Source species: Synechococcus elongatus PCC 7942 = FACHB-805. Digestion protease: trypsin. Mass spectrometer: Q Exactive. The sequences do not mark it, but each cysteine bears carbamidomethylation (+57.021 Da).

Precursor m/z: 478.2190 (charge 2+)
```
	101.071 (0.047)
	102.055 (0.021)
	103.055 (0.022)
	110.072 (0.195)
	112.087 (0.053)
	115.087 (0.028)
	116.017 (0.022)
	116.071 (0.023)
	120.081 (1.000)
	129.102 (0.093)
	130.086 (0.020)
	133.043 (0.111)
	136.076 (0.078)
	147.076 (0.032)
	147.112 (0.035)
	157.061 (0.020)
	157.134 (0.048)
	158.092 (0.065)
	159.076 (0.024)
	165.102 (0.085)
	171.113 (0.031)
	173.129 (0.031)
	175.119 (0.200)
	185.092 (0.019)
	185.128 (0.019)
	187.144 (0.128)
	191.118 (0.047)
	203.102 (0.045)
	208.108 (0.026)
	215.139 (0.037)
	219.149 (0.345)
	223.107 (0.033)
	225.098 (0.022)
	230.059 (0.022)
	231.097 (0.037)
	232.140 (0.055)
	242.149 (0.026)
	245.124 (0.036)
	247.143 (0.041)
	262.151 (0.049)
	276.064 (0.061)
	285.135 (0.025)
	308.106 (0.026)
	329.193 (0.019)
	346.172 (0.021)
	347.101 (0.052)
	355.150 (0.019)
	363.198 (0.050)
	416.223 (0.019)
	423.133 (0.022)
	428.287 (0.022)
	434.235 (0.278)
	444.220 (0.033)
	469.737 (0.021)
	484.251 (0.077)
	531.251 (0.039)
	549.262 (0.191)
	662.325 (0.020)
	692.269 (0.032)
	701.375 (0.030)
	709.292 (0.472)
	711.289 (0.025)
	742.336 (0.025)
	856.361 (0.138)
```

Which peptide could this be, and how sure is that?
* VFCDATSR [99%]

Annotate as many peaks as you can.
112.09 -> R-NH3 immonium, 120.08 -> F immonium, 133.04 -> C(cam) immonium, 158.09 -> y1-NH3, 175.12 -> y1, 219.15 -> a2, 245.12 -> y2-NH3, 247.14 -> b2, 262.15 -> y2, 276.06 -> internal CD, 308.11 -> internal FC, 346.17 -> y3-NH3, 347.10 -> internal CDA, 355.15 -> y6++, 363.20 -> y3, 416.22 -> y4-H2O, 423.13 -> internal FCD, 434.24 -> y4, 531.25 -> y5-H2O, 549.26 -> y5, 692.27 -> y6-NH3, 709.29 -> y6, 856.36 -> y7

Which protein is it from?
Bifunctional protein GlmU (glmU, Q31RJ9), residues 142 to 149.